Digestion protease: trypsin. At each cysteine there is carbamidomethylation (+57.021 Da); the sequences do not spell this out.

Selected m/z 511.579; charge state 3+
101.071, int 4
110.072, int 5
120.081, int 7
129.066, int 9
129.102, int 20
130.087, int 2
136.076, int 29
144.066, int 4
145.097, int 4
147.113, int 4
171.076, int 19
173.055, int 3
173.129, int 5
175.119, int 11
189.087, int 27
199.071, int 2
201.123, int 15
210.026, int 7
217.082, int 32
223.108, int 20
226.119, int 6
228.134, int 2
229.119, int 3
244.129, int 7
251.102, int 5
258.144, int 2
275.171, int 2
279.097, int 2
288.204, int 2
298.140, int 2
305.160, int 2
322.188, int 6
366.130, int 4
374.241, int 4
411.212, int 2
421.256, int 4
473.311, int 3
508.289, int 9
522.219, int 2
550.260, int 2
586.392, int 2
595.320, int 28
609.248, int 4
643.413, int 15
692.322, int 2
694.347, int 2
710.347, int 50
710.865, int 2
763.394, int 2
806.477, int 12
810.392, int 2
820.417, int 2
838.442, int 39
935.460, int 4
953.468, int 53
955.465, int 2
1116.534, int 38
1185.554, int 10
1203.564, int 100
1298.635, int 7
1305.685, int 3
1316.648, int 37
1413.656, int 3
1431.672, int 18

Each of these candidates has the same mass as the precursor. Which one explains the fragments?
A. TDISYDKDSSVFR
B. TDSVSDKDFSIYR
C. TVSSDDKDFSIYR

Best fit: A

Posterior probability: 99%
Annotated peaks: y1+ = 175.12; y2+ = 322.19; y3+ = 421.26; y4+ = 508.29; y5+ = 595.32; y6+ = 710.35; y7+ = 838.44; y8+ = 953.47; y9+ = 1116.53; y10+ = 1203.56; y11+ = 1316.65; y12+ = 1431.67; b2+ = 217.08; y2-NH3+ = 305.16; y7-NH3++ = 411.21; y8-H2O+ = 935.46; y9-NH3++ = 550.26; y10-H2O+ = 1185.55; y11-H2O+ = 1298.64; y12-H2O+ = 1413.66; b2-H2O+ = 199.07; a2+ = 189.09; int(IS-CO) = 173.13; int(IS) = 201.12; int(SY-CO) = 223.11; int(DI) = 229.12; int(DK) = 244.13; int(SY) = 251.10; int(YD) = 279.10; int(SYD) = 366.13; int(YDKD) = 522.22; imm F = 120.08; imm Y = 136.08